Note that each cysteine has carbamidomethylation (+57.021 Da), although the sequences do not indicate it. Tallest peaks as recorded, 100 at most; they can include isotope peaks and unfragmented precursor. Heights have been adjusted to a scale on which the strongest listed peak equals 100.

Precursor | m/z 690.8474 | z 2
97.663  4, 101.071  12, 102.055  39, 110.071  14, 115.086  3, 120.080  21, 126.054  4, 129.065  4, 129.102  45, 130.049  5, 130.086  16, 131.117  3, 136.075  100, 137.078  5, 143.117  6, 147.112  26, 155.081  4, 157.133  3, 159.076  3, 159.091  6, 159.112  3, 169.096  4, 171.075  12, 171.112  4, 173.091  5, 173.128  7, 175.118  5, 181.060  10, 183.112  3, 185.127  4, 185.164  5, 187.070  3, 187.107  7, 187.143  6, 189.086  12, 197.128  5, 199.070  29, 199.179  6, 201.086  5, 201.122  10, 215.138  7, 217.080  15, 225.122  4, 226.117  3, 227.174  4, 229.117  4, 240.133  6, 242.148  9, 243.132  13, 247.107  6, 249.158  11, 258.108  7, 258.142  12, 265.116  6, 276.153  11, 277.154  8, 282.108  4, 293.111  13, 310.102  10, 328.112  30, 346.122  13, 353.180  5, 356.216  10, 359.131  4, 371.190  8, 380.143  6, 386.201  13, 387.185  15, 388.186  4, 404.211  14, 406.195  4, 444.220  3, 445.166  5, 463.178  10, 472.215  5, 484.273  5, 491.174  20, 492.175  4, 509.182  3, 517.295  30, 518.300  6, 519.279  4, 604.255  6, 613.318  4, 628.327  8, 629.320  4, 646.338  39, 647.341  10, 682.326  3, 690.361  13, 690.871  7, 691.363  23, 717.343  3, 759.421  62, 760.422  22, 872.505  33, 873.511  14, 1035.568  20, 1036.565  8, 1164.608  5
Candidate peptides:
  ESEYLLQ(deam)LQEK 99%
Modifications: deamidation on Q7 | Precursor error: -1.3 ppm | Cleavages seen: 9 of 10 | Order not shown by the fragments: E1-S2
Labelled peaks:
mz,ion
136.075,immonium Y
759.421,y6
129.102,y1-H2O
102.055,a1
646.338,y5
872.505,y7
328.112,b3-H2O
517.295,y4
199.070,b2-H2O
147.112,y1
760.422,y6 M+1
491.174,b4-H2O
1035.568,y8
130.086,y1-NH3
387.185,y3-NH3
217.080,b2
873.511,y7 M+1
404.211,y3
243.132,LQ(deam) internal
293.111,EY internal
386.201,y3-H2O
346.122,b3
189.086,a2
101.071,immonium Q
258.142,y2-H2O
276.153,y2
249.158,YL-CO internal
647.341,y5 M+1
356.216,LLQ(deam) internal
242.148,LQ internal
628.327,y5-H2O
1036.565,y8 M+1
277.154,YL internal
371.190,Q(deam)LQ internal
215.138,LQ(deam)-CO internal
258.108,QE internal
380.143,SEY internal
199.179,LL-CO internal
265.116,EY-CO internal
604.255,b5-H2O
518.300,y4 M+1
137.078,immonium Y M+1
1164.608,y9
484.273,LQ(deam)LQ internal
388.186,EYL-H2O internal
492.175,b4-H2O M+1
227.174,LL internal
406.195,EYL internal
519.279,EYLL internal
509.182,b4
717.343,b6-H2O
682.326,precursor-NH3++

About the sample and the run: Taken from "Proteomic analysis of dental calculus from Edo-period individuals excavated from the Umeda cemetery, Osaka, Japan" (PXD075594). Conditions of this sample: organism: Homo sapiens; material: dental calculus (archaeological). Enzymatic digestion was performed using trypsin. The instrument in this experiment was Q Exactive Plus; ions were fragmented by HCD.